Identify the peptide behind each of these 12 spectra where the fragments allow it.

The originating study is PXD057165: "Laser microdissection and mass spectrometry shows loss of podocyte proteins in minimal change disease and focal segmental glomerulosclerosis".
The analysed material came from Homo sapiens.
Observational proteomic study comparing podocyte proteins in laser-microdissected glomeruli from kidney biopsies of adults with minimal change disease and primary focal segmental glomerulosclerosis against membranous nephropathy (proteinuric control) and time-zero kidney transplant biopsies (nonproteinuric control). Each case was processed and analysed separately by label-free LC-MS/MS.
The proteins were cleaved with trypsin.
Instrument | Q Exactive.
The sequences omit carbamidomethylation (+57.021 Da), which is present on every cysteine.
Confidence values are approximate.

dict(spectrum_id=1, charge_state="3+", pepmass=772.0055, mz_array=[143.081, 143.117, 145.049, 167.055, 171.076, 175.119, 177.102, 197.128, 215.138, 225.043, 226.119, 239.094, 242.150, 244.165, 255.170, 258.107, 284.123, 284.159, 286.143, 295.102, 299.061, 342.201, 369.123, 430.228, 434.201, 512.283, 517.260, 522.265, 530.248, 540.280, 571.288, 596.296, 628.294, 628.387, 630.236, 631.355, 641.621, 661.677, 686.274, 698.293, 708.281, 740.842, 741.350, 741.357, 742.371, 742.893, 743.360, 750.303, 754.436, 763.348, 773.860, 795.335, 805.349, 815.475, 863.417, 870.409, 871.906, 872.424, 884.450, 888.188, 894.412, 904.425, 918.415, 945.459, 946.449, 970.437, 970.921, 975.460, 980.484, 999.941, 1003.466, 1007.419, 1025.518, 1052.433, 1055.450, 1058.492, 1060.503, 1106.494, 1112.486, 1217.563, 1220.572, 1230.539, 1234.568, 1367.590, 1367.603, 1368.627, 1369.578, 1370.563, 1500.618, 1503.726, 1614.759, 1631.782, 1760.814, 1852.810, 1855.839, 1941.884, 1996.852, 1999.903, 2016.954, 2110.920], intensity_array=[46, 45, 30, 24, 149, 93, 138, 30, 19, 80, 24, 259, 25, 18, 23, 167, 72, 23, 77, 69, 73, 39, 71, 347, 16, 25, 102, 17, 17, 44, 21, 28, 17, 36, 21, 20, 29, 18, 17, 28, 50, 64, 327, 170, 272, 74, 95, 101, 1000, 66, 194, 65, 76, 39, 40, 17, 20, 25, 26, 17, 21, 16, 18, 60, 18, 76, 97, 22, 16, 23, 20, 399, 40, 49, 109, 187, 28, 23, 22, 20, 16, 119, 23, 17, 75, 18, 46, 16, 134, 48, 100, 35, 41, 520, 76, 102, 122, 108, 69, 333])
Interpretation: GFP(ox)GSP(ox)GSDIHGDP(ox)GFP(ox)GPP(ox)GER
Estimated confidence: 0.70
Could also be: GFP(ox)GSP(ox)GSDIHGDP(ox)GFP(ox)GP(ox)PGER (confidence 0.05)
These differ only in where the modification sits.
Labelled peaks under the best match:
ion	m/z
y1	175.119
y5	571.288
y5 2+	286.143
y6	628.294
y7	741.350
y9	945.459
y10	1058.492
y12	1230.539
y13	1367.603
y14 2+	740.842
y18	1852.810
y19 2+	970.437
y20	1996.852
y21 2+	1055.450
b14	1369.578
y8-H2O	870.409
a2	177.102
internal P(ox)GS	258.107

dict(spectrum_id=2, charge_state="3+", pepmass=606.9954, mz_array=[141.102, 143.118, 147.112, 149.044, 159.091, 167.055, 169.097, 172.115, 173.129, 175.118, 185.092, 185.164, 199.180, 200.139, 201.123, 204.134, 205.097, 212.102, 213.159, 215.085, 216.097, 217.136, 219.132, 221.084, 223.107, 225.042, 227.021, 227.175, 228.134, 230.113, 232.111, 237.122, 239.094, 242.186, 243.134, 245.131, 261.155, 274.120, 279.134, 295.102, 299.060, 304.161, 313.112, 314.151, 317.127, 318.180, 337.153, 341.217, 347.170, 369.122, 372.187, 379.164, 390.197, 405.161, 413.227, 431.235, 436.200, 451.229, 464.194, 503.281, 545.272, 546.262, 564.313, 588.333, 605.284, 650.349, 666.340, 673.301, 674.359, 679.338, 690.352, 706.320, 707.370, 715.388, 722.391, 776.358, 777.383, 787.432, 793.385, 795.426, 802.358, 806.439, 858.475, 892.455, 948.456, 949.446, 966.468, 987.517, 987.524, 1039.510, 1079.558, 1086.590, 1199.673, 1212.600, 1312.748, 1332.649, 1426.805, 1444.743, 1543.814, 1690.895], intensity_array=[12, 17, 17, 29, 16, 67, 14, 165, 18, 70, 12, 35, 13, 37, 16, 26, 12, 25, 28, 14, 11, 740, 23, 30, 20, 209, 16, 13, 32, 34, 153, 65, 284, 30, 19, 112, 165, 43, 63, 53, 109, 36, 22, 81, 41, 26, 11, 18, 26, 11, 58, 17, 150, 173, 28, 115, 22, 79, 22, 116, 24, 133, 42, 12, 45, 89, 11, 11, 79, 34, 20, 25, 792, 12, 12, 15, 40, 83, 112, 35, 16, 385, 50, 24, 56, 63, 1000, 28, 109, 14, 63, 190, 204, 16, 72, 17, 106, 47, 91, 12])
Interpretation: none found

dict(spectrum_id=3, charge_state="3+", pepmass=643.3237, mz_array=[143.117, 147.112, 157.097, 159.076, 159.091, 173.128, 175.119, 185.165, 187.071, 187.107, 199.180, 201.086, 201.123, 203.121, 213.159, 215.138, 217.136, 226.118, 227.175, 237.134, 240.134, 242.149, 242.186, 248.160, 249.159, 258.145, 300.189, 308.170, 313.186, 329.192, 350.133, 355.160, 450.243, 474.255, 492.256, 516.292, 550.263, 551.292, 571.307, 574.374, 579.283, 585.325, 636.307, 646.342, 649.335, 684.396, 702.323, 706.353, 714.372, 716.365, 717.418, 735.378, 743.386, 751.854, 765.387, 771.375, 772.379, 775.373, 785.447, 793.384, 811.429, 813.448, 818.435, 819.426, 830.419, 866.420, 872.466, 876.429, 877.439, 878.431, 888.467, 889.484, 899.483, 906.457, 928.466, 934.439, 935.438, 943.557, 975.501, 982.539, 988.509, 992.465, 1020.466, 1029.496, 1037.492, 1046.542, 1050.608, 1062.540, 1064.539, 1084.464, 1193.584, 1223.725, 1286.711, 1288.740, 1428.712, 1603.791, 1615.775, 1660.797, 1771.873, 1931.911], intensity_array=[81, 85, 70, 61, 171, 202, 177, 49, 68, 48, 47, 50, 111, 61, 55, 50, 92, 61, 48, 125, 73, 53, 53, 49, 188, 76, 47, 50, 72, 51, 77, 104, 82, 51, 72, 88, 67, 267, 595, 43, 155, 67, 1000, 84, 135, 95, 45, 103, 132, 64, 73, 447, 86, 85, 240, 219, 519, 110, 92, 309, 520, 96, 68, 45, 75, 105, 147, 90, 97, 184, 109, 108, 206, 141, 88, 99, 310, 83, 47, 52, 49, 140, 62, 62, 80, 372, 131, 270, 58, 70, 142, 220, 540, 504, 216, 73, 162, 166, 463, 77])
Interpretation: GVKIDK(ac)TDYMVGSYGPR
Estimated confidence: 0.50
Could also be: GVK(ac)IDKTDYMVGSYGPR (confidence 0.35)
These differ only in where the modification sits.
Labelled peaks under the best match:
ion	m/z
y1	175.119
y3	329.192
y4	492.256
y5	579.283
y6	636.307
y7	735.378
y8	866.420
y9	1029.496
y15	1771.873
b2	157.097
b8	899.483
b8 2+	450.243
b9	1062.540
b10	1193.584
b16 2+	877.439
immonium K(ac)	143.117

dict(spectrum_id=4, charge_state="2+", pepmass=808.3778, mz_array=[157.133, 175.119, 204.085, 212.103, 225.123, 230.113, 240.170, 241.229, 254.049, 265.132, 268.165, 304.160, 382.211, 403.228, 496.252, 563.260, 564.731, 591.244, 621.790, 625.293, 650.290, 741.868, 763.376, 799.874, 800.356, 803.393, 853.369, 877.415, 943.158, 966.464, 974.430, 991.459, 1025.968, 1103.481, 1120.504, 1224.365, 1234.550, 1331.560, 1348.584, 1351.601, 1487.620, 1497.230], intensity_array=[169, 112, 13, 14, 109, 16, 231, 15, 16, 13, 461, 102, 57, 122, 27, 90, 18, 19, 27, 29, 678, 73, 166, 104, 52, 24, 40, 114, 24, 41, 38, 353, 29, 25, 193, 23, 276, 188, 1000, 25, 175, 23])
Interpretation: (+26)-LQNNENNISCVER
Estimated confidence: 0.85
Could also be: none
Intensity explained: 84%
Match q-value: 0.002
Labelled peaks:
ion	m/z
y1	175.119
y2	304.160
y3	403.228
y4	563.260
y5	650.290
y6	763.376
y7	877.415
y8	991.459
y9	1120.504
y10	1234.550
y11	1348.584
b2	268.165
b3	382.211
b4	496.252
b5	625.293
b7	853.369
b8	966.464
y8-NH3	974.430
y9-NH3	1103.481
y11-NH3	1331.560
a2	240.170
precursor-NH3 2+	799.874

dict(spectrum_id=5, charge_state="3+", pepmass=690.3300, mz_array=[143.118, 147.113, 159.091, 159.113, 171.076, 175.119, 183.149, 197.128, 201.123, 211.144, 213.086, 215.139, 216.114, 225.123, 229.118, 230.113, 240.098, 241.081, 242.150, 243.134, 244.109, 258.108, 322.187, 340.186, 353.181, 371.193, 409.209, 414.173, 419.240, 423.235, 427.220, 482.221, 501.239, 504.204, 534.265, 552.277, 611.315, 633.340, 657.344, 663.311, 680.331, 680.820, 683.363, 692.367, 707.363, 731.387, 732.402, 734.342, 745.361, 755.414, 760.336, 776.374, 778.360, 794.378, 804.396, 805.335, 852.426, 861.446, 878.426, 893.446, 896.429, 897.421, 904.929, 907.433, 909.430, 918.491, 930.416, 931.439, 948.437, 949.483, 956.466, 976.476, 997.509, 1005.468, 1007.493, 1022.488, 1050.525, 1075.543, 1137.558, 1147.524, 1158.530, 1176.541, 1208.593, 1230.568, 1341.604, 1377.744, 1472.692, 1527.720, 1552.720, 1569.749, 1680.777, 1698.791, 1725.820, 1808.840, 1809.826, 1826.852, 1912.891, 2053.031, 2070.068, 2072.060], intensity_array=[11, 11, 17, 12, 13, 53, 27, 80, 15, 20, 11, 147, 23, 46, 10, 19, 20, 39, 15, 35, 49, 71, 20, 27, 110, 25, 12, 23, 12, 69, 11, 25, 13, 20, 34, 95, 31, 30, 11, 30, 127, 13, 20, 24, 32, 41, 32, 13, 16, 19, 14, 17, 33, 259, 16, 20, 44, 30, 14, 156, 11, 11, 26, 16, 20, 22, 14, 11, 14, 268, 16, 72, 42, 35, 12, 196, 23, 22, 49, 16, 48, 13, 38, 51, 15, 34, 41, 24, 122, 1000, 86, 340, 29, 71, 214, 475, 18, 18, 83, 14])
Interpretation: EIQEPLESVEVNQETFR + a sodium ion in place of a proton (+21.982 Da) (site open)
Estimated confidence: 0.90
Could also be: none
Labelled peaks:
ion	m/z
y1	175.119
y2	322.187
y3	423.235
y4	552.277
y5	680.331
y6	794.378
y7	893.446
y8	1022.488
y10	1208.593
y12	1472.692
y13	1569.749
y14	1698.791
y15	1826.852
b2	243.134
b3	371.193
b10	1176.541
y4-H2O	534.265
y5-NH3	663.311
y6-H2O	776.374
y8-NH3	1005.468
y11-H2O	1341.604
y13-NH3	1552.720
y14-H2O	1680.777
y15-H2O	1808.840
y15-NH3	1809.826
y15-H2O 2+	904.929
b2-H2O	225.123
b3-H2O	353.181
b4-H2O	482.221
b6-H2O	692.367
b8-H2O	930.416
b10-H2O	1158.530
a2	215.139
internal PL-CO	183.149
internal VE-CO	201.123
internal PL	211.144
internal VE	229.118
internal QE-CO	230.113
internal QE-H2O	240.098
internal IQ	242.150
internal QE	258.108
internal EPL	340.186

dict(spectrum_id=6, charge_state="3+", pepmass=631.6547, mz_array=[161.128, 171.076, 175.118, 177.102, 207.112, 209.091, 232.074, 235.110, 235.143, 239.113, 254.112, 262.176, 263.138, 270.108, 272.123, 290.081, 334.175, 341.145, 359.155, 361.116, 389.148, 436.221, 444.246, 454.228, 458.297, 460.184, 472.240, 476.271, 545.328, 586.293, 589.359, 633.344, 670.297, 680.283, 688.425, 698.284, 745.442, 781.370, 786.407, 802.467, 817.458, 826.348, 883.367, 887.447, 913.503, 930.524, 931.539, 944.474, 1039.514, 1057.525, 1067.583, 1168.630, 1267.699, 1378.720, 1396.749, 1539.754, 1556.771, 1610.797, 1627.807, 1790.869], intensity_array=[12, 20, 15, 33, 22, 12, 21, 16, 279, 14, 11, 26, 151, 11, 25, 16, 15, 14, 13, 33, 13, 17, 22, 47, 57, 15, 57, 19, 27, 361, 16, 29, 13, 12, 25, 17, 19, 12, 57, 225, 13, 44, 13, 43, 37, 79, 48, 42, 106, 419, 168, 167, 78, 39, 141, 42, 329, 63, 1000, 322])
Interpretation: GPADIN(deam)GYIRALKMGCR
Estimated confidence: 0.65
Could also be: none
Labelled peaks:
ion	m/z
y1	175.118
y10	1267.699
b4	341.145
b5	454.228
b5-H2O	436.221

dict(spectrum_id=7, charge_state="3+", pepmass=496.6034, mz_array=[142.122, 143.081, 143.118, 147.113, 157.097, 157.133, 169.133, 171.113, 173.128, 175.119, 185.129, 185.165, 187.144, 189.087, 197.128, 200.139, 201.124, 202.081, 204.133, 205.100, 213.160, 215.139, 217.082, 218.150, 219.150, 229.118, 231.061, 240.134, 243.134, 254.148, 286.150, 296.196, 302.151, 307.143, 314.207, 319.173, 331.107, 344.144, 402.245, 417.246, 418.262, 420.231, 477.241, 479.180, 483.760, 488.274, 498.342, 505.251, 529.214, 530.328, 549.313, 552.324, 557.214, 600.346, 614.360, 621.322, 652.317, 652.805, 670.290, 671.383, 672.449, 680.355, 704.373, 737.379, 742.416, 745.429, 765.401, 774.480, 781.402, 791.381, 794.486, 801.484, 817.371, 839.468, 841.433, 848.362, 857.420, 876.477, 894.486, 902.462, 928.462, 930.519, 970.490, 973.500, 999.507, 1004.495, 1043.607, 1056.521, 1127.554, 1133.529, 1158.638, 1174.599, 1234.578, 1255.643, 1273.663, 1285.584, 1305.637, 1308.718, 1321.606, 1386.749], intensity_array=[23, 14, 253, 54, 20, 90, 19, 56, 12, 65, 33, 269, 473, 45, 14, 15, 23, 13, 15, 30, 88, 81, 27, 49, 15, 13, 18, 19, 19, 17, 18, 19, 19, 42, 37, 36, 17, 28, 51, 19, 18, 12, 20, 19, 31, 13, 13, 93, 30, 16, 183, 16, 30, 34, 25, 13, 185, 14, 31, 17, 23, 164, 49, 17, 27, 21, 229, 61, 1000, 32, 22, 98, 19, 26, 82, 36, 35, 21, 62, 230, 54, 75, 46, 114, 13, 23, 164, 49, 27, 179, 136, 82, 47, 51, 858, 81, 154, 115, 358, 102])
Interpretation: TIDDLEEK(me)LAQAK
Estimated confidence: 0.85
Could also be: none
Elemental formula: C64H110N16O24
Intensity explained: 28%
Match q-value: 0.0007
Labelled peaks:
ion	m/z
y1	147.113
y2	218.150
y4	417.246
y5	530.328
y7	801.484
y8	930.519
y9	1043.607
y10	1158.638
y11	1273.663
y12	1386.749
b2	215.139
y2-H2O	200.139
y2-NH3	201.124
y11-H2O	1255.643
b2-H2O	197.128
a2	187.144
internal IDD	344.144

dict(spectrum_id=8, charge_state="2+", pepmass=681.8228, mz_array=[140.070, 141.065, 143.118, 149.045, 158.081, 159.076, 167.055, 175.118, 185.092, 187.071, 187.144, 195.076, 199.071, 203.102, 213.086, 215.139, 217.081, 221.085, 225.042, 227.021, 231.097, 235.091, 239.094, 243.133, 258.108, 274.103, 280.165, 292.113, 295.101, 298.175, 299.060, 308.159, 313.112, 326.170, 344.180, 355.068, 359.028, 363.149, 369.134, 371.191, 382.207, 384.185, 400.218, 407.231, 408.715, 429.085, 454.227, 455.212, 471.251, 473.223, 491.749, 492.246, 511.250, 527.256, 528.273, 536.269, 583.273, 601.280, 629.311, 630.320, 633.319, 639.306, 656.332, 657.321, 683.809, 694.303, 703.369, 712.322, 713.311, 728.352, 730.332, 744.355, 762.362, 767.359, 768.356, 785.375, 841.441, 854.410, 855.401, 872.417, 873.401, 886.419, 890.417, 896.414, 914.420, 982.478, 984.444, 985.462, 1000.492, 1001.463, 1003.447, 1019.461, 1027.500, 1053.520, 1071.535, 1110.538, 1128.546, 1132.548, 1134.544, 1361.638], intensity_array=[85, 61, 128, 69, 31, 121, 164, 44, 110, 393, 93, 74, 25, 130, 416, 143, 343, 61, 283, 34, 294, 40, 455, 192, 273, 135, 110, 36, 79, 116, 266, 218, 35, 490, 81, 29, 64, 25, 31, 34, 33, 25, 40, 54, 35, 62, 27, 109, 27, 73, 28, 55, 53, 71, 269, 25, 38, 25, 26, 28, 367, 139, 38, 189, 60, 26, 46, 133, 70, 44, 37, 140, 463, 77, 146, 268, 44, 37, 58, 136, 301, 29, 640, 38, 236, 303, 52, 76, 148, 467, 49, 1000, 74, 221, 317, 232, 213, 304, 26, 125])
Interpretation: ETIEQEK(me)QAGES
Estimated confidence: 0.90
Could also be: none
Elemental formula: C55H91N15O25
Intensity explained: 64%
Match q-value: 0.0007
Labelled peaks:
ion	m/z
y2	235.091
y3	292.113
y4	363.149
y6	633.319
y7	762.362
y8	890.417
y9	1019.461
y10	1132.548
b2	231.097
b3	344.180
b4	473.223
b5	601.280
b6	730.332
b8	1000.492
b9	1071.535
b9 2+	536.269
b10	1128.546
y2-H2O	217.081
y3-H2O	274.103
y6-H2O 2+	308.159
y7-H2O	744.355
y8-H2O	872.417
y8-NH3	873.401
b2-H2O	213.086
b3-H2O	326.170
b4-H2O	455.212
b5-H2O	583.273
b7-NH3	855.401
b8-H2O	982.478
b8-H2O 2+	491.749
b9-H2O	1053.520
b9-H2O 2+	527.256
b10-H2O	1110.538
a2	203.102
internal GE-CO	159.076
internal GE	187.071
internal TI-CO	187.144
internal TI	215.139
internal IE	243.133
internal EQ	258.108
internal IEQ	371.191
internal QEK(me)-H2O	382.207
internal QEK(me)	400.218
internal EK(me)QA	471.251
internal QEK(me)Q	528.273

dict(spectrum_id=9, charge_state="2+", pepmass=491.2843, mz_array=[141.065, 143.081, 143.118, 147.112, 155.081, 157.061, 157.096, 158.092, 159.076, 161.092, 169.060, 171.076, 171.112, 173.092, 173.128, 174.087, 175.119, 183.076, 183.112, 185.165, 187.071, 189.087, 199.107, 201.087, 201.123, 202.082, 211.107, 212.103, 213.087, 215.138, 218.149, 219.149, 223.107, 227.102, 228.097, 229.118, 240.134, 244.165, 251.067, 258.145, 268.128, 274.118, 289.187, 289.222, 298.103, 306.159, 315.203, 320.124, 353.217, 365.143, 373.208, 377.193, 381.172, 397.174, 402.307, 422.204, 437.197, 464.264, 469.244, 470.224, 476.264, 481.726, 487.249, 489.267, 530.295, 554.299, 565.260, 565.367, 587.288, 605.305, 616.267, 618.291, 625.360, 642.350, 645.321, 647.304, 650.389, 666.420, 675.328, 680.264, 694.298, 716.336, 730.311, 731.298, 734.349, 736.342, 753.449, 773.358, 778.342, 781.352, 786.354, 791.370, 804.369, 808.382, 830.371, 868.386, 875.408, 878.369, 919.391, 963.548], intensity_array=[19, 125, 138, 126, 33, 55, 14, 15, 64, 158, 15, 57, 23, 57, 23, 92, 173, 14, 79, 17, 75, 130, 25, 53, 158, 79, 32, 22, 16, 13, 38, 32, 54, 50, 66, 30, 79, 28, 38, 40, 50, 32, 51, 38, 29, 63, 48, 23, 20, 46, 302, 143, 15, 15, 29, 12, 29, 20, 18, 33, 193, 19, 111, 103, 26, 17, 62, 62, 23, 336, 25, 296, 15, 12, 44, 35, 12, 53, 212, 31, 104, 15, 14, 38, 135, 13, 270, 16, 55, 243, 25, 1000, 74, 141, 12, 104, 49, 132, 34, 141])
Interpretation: EVSTYIK(me)K
Estimated confidence: 0.40
Could also be: none
Labelled peaks:
ion	m/z
y1	147.112
y2	289.222
y3	402.307
y4	565.367
y5	666.420
y6	753.449
b2	229.118
b2-H2O	211.107
b6-H2O	675.328
a2	201.123

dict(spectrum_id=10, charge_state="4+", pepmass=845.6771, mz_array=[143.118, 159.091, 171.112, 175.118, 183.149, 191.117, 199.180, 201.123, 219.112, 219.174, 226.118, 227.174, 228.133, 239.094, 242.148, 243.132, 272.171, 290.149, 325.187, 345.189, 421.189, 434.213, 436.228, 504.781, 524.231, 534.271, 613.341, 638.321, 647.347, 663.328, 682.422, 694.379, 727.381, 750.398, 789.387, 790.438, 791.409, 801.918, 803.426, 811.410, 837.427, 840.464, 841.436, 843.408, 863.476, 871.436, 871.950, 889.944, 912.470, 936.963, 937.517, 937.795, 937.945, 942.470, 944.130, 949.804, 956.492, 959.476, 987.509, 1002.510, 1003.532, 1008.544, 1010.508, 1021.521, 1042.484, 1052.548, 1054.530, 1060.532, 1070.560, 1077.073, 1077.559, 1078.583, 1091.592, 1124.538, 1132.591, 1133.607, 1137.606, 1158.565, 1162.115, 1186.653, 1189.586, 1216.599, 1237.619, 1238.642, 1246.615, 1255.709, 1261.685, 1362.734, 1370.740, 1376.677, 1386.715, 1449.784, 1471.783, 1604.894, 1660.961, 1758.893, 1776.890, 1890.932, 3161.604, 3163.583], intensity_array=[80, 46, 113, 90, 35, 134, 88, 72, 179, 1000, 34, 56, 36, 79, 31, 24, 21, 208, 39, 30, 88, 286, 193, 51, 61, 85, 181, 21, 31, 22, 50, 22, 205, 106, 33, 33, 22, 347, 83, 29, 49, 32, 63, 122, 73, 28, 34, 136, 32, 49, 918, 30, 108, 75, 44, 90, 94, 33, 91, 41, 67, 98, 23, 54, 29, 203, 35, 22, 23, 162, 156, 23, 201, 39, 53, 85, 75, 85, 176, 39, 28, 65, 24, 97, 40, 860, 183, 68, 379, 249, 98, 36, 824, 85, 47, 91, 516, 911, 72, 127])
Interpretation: AFAMIIDKLEEDINSSMTN(deam)STAASRPPVTLR
Estimated confidence: 0.98
Could also be: none
Elemental formula: C144H239N39O50S2
Intensity explained: 45%
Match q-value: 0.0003
Labelled peaks:
ion	m/z
y1	175.118
y6	682.422
y12	1255.709
y13	1370.740
y14	1471.783
y15 2+	801.918
y17	1776.890
y18	1890.932
y19 2+	1002.510
y21 2+	1124.538
y29	3161.604
y29 3+	1054.530
b2	219.112
b3	290.149
b4	421.189
b5	534.271
b10	1132.591
b12	1376.677
y14-H2O 2+	727.381
y17-H2O	1758.893
y18-H2O 2+	936.963
a2	191.117
internal II-CO	199.180
internal VT	201.123
internal II	227.174
internal IN	228.133
internal LE	243.132

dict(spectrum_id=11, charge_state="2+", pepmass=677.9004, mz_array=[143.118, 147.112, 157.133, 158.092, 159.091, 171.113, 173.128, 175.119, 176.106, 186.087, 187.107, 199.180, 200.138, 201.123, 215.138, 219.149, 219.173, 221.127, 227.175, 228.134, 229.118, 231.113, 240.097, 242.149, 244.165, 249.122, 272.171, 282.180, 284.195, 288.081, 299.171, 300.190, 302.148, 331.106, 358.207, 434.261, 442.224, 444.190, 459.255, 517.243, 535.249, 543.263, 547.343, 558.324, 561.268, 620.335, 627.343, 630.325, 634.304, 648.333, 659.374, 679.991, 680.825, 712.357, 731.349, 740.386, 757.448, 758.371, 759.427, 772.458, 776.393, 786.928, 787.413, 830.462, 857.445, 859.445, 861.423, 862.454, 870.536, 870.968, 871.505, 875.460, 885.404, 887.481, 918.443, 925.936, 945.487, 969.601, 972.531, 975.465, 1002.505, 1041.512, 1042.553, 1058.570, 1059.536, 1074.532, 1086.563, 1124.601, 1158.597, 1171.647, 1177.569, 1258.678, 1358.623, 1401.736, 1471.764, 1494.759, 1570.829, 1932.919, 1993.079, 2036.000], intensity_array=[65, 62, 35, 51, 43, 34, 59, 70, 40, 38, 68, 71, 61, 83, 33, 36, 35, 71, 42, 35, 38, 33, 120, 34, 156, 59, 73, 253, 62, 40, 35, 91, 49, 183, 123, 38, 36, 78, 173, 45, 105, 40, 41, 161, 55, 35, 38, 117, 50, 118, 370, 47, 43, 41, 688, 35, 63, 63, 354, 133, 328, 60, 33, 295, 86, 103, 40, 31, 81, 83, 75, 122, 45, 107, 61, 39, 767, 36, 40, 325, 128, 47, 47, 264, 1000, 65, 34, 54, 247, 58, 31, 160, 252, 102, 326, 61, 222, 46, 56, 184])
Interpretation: LGGSAVISLEGK(me)PL
Estimated confidence: 0.30
Could also be: LGGSAVISLE(me)GKPL (confidence 0.05)
These differ only in where the modification sits.
Labelled peaks under the best match:
ion	m/z
y7	757.448
y8	870.536
y9	969.601
b2	171.113
b3	228.134
a2	143.118
a3	200.138

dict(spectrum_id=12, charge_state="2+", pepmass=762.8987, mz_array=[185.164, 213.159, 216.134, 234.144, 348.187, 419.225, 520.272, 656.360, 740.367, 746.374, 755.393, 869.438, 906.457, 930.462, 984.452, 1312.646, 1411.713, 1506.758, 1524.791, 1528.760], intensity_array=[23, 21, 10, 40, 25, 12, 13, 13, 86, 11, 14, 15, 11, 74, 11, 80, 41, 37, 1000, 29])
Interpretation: no reliable match